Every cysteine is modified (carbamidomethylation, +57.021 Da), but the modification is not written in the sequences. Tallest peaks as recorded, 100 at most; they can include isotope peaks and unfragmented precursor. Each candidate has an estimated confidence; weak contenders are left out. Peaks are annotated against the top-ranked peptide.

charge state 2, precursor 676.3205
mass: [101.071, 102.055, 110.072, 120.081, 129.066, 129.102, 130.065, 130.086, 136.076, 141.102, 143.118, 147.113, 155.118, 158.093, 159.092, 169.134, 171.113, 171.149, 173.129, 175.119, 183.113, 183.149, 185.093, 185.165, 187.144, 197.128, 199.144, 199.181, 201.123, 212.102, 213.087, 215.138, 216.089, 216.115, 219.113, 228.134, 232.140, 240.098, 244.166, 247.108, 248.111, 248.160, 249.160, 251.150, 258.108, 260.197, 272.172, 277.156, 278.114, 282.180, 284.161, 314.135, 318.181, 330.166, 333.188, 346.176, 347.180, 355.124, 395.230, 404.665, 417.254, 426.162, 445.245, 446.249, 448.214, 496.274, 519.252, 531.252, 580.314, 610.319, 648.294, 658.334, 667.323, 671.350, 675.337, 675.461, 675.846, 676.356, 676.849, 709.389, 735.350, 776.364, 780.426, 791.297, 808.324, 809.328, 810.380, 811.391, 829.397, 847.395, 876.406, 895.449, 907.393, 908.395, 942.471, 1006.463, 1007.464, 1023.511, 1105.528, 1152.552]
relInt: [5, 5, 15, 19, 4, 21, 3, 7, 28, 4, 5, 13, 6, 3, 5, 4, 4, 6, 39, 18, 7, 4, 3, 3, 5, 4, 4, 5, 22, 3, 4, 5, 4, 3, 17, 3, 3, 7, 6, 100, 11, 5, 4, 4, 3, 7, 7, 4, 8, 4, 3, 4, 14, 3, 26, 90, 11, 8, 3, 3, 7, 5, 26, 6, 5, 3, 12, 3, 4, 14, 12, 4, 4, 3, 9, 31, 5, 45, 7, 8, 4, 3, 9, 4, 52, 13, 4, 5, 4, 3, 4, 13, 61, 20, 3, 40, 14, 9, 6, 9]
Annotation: 102.055 imm. E, 136.076 imm. Y, 158.093 y(1)-17, 171.149 int(VV-28), 175.119 y(1), 199.144 int(VV), 219.113 a(2), 232.140 y(2), 247.108 b(2), 248.111 b(2) M+1, 318.181 a(3), 333.188 y(3), 346.176 b(3), 347.180 b(3) M+1, 404.665 y(7)^2+, 445.245 b(4), 446.249 b(4) M+1, 448.214 y(4), 519.252 y(5), 648.294 y(6), 791.297 y(7)-17, 808.324 y(7), 809.328 y(7) M+1, 907.393 y(8), 908.395 y(8) M+1, 1006.463 y(9), 1007.464 y(9) M+1, 1105.528 y(10)
Putative peptide: [Delta:H(2)C(2)]-YGVVVCEADTGR
Chance of being right: 90%
Close rivals: none
PTMs: an acetaldehyde adduct on the N-terminus | Monoisotopic mass: 1350.6238 Da | Precursor error: +2.0 ppm | Cleavages seen: 10 of 11 | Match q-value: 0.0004 | Protein: Mannose-1-phosphate guanylyltransferase catalytic subunit beta (Gmppb, Q8BTZ7) | Location: 144-155 | Order not shown by the fragments: Y1-G2

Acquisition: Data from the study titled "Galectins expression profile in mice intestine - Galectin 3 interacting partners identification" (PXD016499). organism=Mus musculus. The sample: strain: C57BL/6; material: jejunum enterocytes. Peptides were produced with trypsin as the protease. The fragments were produced by HCD.